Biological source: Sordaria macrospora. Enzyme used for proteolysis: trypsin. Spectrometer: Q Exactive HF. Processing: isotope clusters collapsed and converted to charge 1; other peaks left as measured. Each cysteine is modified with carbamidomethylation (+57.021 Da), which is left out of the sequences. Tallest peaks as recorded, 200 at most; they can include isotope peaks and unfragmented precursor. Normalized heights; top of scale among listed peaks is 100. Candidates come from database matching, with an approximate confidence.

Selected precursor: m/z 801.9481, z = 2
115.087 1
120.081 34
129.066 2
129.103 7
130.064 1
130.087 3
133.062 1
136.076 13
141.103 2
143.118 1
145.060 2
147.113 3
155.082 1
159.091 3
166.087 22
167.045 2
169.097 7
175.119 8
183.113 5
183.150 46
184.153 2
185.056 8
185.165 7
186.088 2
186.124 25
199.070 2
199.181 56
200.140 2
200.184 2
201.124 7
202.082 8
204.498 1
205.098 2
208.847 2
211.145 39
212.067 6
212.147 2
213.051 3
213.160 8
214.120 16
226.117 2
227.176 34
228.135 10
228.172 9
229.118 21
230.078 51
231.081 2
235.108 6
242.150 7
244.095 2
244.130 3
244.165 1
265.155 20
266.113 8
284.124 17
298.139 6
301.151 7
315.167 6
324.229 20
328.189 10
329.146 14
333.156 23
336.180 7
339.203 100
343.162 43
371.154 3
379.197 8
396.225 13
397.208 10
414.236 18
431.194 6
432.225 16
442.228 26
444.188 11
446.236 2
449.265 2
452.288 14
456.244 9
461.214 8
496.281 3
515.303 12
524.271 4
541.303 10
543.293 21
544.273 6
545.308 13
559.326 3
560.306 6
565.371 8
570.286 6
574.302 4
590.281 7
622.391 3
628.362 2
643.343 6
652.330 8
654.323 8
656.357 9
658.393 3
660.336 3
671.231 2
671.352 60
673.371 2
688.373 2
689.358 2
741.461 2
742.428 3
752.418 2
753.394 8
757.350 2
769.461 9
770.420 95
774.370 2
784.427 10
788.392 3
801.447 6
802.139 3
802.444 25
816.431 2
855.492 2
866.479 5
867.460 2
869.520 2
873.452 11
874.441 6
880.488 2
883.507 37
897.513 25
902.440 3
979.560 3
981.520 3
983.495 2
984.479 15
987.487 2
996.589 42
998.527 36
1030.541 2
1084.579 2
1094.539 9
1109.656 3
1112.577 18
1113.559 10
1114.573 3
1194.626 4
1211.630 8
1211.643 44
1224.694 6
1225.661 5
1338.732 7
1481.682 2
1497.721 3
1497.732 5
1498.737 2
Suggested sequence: LLPLQGFQVLDNVF
Posterior probability: 99%
Close rivals: none close
Mass error: -0.1 ppm; Bond coverage: 10 of 13; Taxon: Sordaria macrospora
Annotated peaks: y1 at 166.087; y2 at 265.155; y3 at 379.197; b2 at 227.176; b3 at 324.229; b5 at 565.371; b6 at 622.391; b7 at 769.461; b8 at 897.513; b9 at 996.589; b11 at 1224.694; b12 at 1338.732; y5-NH3 at 590.281; y6-H2O at 688.373; y6-NH3 at 689.358; y7-H2O at 816.431; b8-NH3 at 880.488; b9-NH3 at 979.560; a2 at 199.181; a7 at 741.461; a8 at 869.520; int(VLD) at 328.189; int(DNV) at 329.146; int(QGF) at 333.156; int(PLQ) at 339.203; int(LDN) at 343.162; int(PLQG) at 396.225; int(GFQV) at 432.225; int(VLDN) at 442.228; int(LQGF) at 446.236; int(LPLQ) at 452.288; int(QVLD) at 456.244; int(QGFQ) at 461.214; int(PLQGF) at 543.293; int(PLQGFQ) at 671.352; imm(F) at 120.081; a2 M+1 at 200.184